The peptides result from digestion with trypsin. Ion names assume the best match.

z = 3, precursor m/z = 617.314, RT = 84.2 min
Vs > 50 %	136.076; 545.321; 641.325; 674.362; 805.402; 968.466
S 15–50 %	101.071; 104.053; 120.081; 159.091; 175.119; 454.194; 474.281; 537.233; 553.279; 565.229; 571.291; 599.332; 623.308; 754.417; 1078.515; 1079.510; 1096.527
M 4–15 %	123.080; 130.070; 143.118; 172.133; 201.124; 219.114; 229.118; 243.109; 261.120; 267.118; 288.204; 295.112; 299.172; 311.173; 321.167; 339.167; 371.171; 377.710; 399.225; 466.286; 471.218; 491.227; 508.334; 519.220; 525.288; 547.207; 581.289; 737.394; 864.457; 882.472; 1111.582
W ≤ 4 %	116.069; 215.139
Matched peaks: y1 175.119, y2 288.204, y3 474.281, y4 545.321, y5 674.362, y6 805.402, y7 968.466, y8 1096.527, b2 243.109, b4 471.218, b6 641.325, b7 754.417, b8 882.472, y8-H2O 1078.515, y8-NH3 1079.510, b3-NH3 339.167, b4-NH3 454.194, b6-H2O 623.308, b8-H2O 864.457, a1 101.071, internal LD-CO 201.124, internal LD 229.118, internal YM-CO 267.118, internal YM 295.112, internal GLQ 299.172, internal LDIG 399.225, M immonium 104.053, Y immonium 136.076, W immonium 159.091
Proposed peptides:
1. QNLDIGLQYMEAWLR: 99%
PTMs: none; Theoretical neutral mass: 1848.9193 Da; Intensity explained: 70%; Cleavages seen: 11 of 14; Order taken from the database: Q1-N2, L3-D4, I5-G6